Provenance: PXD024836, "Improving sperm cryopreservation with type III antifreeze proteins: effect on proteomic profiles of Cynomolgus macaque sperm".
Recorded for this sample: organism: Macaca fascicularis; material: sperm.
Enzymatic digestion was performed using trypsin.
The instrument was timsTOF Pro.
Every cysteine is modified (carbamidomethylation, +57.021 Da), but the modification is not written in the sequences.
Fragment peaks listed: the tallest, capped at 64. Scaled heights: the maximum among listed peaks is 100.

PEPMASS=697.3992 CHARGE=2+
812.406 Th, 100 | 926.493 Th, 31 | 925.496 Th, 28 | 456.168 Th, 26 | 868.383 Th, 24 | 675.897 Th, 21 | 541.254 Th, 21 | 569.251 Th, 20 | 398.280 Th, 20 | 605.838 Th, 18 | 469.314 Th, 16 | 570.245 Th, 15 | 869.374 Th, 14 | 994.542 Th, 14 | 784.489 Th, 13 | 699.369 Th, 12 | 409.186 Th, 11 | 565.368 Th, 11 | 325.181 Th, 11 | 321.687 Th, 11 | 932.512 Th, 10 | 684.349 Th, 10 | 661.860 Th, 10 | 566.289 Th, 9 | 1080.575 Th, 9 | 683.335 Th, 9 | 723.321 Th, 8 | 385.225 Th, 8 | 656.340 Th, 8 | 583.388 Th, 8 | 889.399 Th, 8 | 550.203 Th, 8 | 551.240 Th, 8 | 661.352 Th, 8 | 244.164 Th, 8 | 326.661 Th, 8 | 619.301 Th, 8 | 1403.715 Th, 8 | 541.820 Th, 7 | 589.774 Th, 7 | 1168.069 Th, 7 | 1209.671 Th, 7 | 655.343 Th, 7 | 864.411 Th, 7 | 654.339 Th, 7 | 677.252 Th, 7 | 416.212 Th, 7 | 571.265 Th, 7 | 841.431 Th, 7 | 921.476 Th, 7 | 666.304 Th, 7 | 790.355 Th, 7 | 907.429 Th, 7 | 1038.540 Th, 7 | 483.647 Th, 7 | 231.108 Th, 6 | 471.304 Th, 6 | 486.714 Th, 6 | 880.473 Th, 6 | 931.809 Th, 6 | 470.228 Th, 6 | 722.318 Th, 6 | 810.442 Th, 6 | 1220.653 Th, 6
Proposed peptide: LAIK(+43.01)LPDDQIPK
Estimated probability: 40%
Precursor neutral mass: 1392.784 Da
Marked peaks:
244.164 y2 +PK
812.406 y7
925.496 y8 +L
1209.671 y10 +IK(+43.01)
469.314 b4
565.368 b5-NH3
456.168 internal PDDQ
569.251 internal PDDQI
666.304 internal PDDQIP
926.493 y8 13C